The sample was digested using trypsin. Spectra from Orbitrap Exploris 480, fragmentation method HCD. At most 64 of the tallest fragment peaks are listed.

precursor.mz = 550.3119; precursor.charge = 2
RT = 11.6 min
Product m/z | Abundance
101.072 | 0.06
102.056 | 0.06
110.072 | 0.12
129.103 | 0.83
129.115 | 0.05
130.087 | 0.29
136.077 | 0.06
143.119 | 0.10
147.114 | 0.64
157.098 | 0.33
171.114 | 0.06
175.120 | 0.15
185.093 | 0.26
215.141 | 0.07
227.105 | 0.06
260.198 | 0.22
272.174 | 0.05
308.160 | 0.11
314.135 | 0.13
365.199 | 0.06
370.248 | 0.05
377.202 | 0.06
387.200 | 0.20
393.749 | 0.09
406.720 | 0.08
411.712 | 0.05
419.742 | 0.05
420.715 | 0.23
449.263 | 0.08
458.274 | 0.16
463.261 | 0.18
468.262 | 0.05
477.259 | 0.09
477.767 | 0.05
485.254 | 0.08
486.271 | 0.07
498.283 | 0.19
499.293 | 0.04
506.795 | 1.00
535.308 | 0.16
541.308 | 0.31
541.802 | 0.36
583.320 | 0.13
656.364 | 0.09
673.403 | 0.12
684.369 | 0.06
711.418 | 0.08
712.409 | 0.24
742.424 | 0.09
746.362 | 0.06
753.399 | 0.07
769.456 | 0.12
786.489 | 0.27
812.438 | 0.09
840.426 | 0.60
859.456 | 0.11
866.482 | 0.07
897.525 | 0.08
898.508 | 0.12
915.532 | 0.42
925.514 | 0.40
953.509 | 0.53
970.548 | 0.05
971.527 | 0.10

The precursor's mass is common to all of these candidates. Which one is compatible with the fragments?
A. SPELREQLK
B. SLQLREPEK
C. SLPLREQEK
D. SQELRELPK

(A)

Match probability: 99%
Interpreted peaks:
101.072,Q immonium
102.056,E immonium
129.103,y1-18
129.115,R immonium
130.087,y1-17
147.114,y1
157.098,a2
185.093,b2
227.105,internal PE
260.198,y2
314.135,b3
370.248,y3-18
393.749,y6^2
411.712,b7-18^2
420.715,b7^2
449.263,y7-18^2
477.259,b8^2
498.283,y8-17^2
499.293,y4-18
506.795,y8^2
541.308,parent-18^2
541.802,parent-17^2
583.320,b5
673.403,y5
769.456,y6-17
786.489,y6
840.426,b7
897.525,y7-18
898.508,y7-17
915.532,y7
925.514,a8
953.509,b8